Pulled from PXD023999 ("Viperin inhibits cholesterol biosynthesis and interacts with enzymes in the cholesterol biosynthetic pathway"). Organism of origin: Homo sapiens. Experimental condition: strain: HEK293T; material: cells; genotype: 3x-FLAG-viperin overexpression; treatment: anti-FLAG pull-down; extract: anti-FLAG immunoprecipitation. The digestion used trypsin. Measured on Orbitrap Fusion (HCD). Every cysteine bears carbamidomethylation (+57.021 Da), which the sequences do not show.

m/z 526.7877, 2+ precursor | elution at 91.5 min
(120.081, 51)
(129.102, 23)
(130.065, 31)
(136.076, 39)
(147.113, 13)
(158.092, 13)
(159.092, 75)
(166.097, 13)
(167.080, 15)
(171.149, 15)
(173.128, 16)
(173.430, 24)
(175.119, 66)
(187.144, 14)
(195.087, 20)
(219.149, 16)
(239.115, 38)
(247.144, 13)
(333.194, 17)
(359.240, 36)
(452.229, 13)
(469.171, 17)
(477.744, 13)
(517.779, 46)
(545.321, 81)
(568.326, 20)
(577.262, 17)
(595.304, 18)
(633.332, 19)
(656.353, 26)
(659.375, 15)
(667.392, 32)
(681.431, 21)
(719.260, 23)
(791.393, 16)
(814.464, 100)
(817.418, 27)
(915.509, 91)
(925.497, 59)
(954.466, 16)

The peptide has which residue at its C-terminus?
It is arginine (R).

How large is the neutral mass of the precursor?
1051.561 Da [(m/z − 1.00728) × 2].

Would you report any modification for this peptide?
No reportable modification.

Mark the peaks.
m/z 175.119: y1 +R
m/z 568.326: y4 +VFF
m/z 667.392: y5 +V
m/z 814.464: y6 +F
m/z 915.509: y7 +T
m/z 239.115: b2 +HT
m/z 158.092: y1-NH3
m/z 452.229: y3-NH3
m/z 517.779: parent-H2O 2+
m/z 120.081: immonium F

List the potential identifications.
HTFVVFFR
Est. probability: 0.99

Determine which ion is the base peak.
Identity of m/z 814.464: y6 - the last 6 residues (FVVFFR), charge 1+.

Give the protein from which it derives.
Fanconi anemia group D2 protein (FANCD2, Q9BXW9), residues 1229 to 1236.